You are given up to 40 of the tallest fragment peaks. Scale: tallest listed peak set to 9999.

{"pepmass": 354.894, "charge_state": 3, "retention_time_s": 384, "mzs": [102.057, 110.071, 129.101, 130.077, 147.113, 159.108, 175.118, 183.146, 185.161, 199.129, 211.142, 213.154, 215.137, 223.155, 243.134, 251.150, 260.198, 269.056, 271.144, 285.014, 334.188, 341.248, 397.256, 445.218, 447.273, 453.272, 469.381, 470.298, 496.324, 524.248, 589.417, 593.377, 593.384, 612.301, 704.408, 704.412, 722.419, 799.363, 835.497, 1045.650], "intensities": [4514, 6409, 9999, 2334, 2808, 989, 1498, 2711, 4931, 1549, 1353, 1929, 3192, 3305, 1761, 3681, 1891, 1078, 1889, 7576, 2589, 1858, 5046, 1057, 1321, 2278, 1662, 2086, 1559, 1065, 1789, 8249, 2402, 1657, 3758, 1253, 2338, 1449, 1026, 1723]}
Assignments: imm. H 110.071, y_1-H2O 129.101, y_1 147.113, y_3²⁺ 199.129, b_2-NH3 211.142, y_2 260.198, internal PVH 334.188, b_3 341.248, y_3 397.256, internal PVHI 447.273, b_4-NH3 453.272, b_4 470.298, y_4 496.324, y_5 593.377, y_6-H2O 704.408, y_6 722.419, y_7 835.497
Candidate sequences:
1) KVIEPVHIK (almost certain)
Mods: none; Calculated mass: 1061.6597 Da; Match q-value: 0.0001; Measured neutral mass: 1061.660 Da

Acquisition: The digestion used trypsin.